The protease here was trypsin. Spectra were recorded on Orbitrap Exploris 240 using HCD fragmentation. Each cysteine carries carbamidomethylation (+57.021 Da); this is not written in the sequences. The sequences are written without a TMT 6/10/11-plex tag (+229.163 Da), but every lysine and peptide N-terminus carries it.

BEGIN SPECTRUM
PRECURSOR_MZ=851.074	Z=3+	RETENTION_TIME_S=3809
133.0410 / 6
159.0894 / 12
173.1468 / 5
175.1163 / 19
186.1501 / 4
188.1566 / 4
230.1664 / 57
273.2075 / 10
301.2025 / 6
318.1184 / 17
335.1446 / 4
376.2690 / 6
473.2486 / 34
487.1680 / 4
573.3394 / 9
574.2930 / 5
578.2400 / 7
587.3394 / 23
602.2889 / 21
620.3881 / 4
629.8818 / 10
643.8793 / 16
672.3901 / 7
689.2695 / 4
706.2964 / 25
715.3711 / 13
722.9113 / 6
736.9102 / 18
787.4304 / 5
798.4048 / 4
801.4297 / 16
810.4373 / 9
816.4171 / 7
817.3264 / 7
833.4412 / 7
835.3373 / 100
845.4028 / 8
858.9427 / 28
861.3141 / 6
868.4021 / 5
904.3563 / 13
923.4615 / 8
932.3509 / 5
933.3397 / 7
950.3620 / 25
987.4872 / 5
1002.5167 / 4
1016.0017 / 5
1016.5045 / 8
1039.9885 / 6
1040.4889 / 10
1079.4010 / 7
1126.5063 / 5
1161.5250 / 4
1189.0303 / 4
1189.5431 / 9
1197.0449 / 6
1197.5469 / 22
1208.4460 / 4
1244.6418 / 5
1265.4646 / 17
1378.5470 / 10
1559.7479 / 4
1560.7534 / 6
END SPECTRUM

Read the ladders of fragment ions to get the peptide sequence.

The precursor is at m/z 851.074, its charge is 3+, and its neutral mass is 2550.200 Da.

y ladder, starting at 19.018 for water plus a proton, read from the C-terminus:
y1 175.1163: +156.0985 = R
y2 335.1446: +160.0283 = C(+57.02)
y4 578.2400: +243.0954 = maybe D + Q, or E + N, or G + W; order not shown
y5 706.2964: +128.0564 = Q
y6 835.3373: +129.0409 = E
y7 950.3620: +115.0247 = D
y8 1079.4010: +129.0390 = E
y9 1208.4460: +129.0450 = E
y10 1265.4646: +57.0186 = G
y11 1378.5470: +113.0824 = L/I
Interval from the last y ion to the full peptide (MH+): 1172.66 = unidentified residues

Series: b; read from: N-terminus; start: a proton (1.007):
b1 301.2025: +300.1952 = A with the terminal +229.16
b3 473.2486: +172.0461 = maybe D + G; order not shown
b4 602.2889: +129.0403 = E
b5 715.3711: +113.0822 = L/I
b6 816.4171: +101.0460 = T

The complement of y 1378.5470 lies 357.25 from b 816.4171: K(+229.16)

These singly charged ions give only part of the sequence: A[172.0461 Da]ELTKLGEEDEQ[243.0954 Da]CR. L = Leu or Ile.

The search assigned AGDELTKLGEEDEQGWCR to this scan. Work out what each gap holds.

- GD: calculated 172.048, observed 172.0461
- GW: calculated 243.101, observed 243.0954
The whole peptide comes to 2550.243 Da, against 2550.200 measured.

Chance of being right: 99%
Fragment ions: y(1) (175.12), y(2) (335.14), y(4) (578.24), y(5) (706.30), y(6) (835.34), y(7) (950.36), y(8) (1079.40), y(9) (1208.45), y(10) (1265.46), y(11) (1378.55), y(12)^2+ (868.40), y(15)^2+ (1039.99), b(1) (301.20), b(3) (473.25), b(4) (602.29), b(5) (715.37), b(6) (816.42), b(7)^2+ (587.34), b(8)^2+ (643.88), b(9)^2+ (672.39), b(10)^2+ (736.91), b(11)^2+ (801.43), b(12)^2+ (858.94), b(13)^2+ (923.46), b(14)^2+ (987.49), b(15)^2+ (1016.00), y(2)-NH3 (318.12), y(5)-NH3 (689.27), y(6)-H2O (817.33), y(7)-H2O (932.35), y(7)-NH3 (933.34), b(6)-H2O (798.40), a(1) (273.21), a(4) (574.29), precursor-NH3^3+ (845.40), imm. C(cam) (133.04), imm. W (159.09), tag ion (230.17), b(15)^2+ 13C (1016.50), y(15)^2+ 13C (1040.49)